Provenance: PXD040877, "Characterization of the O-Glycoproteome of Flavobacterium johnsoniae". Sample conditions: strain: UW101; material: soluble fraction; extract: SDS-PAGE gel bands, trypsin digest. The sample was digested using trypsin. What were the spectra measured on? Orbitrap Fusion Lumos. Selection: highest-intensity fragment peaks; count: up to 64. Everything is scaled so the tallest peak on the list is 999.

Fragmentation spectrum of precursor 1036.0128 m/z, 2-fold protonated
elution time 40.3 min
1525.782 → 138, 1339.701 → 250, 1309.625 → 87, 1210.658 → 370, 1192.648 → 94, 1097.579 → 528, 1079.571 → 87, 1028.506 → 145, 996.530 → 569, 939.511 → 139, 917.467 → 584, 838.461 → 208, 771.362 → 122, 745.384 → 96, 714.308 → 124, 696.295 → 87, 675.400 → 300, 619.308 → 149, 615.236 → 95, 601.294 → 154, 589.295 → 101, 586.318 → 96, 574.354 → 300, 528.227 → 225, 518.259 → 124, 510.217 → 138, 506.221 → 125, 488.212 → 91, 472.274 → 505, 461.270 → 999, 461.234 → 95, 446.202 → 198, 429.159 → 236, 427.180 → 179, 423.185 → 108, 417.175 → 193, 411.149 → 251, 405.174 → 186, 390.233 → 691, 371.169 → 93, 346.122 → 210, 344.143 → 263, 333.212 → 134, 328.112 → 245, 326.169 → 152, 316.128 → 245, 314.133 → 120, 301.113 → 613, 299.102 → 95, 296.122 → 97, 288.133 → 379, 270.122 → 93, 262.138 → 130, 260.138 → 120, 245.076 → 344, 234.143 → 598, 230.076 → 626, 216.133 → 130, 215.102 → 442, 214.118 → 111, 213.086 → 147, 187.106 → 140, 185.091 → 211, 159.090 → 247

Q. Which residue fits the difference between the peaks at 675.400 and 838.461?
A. The gap comes to 163.061. The residue that fits is tyrosine (Y), residue mass 163.063.

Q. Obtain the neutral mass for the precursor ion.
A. 2070.011 Da, where the mass equals 2 times (m/z − 1.00728).

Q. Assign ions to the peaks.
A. [(159.090, "immonium W"), (187.106, "a2"), (215.102, "b2"), (216.133, "y2-H2O"), (234.143, "y2"), (245.076, "internal N(+0.98)E"), (260.138, "internal TW-CO"), (270.122, "internal TW-H2O"), (288.133, "internal TW"), (316.128, "internal WE"), (328.112, "internal N(+0.98)ET-H2O"), (333.212, "y3"), (344.143, "b3"), (346.122, "internal N(+0.98)ET"), (390.233, "y4"), (417.175, "internal TWE"), (423.185, "internal TGTY"), (427.180, "b4-H2O"), (461.270, "y5"), (528.227, "b5-H2O"), (574.354, "y6"), (675.400, "y7"), (714.308, "b6-H2O"), (838.461, "y8"), (939.511, "y9"), (996.530, "y10"), (1079.571, "y11-H2O"), (1097.579, "y11"), (1192.648, "y12-H2O"), (1210.658, "y12"), (1339.701, "y13"), (1525.782, "y14")]

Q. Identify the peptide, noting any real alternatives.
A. VN(+0.98)ETTWELTGTYTIAGVSK
Confidence: very high

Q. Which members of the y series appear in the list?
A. y2, y3, y4, y5, y6, y7, y8, y9, y10, y11, y12, y13 and y14.

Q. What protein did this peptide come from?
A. Lipid/polyisoprenoid-binding YceI-like domain-containing protein (Fjoh_1780, A5FJ04), residues 118 to 136.

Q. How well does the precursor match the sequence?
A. Calculated m/z 1036.0151 implies an error of -2.3 ppm.